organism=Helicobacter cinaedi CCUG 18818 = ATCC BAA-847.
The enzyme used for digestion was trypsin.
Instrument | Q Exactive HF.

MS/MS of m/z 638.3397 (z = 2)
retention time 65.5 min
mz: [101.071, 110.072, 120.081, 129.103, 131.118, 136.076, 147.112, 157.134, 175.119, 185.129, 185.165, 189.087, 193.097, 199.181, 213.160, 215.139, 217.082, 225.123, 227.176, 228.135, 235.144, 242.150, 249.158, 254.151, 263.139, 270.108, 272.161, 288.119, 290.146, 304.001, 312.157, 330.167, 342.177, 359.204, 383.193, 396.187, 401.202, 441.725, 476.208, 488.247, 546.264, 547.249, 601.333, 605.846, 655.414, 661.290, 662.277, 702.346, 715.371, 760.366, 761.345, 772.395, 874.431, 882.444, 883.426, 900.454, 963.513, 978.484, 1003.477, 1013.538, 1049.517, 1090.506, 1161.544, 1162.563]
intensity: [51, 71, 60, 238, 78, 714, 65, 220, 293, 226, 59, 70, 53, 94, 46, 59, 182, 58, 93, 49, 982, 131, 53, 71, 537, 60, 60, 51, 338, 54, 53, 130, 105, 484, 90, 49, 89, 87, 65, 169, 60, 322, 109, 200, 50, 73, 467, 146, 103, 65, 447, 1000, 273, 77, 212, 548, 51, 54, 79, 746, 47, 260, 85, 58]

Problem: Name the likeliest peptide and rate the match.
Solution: YVLQGNLEPSR, near certain

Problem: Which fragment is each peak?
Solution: 175.119 (y1) | 359.204 (y3) | 488.247 (y4) | 601.333 (y5) | 715.371 (y6) | 772.395 (y7) | 900.454 (y8) | 1013.538 (y9) | 263.139 (b2) | 342.177 (y3-NH3) | 882.444 (y8-H2O) | 883.426 (y8-NH3) | 441.725 (y8-H2O++) | 235.144 (a2) | 185.165 (internal VL-CO) | 213.160 (internal VL) | 228.135 (internal NL) | 242.150 (internal LQ) | 101.071 (Q immonium) | 136.076 (Y immonium)

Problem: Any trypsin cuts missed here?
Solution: None.

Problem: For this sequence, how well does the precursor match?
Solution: Taking 638.3382 as the calculated m/z, the error equals +2.3 ppm.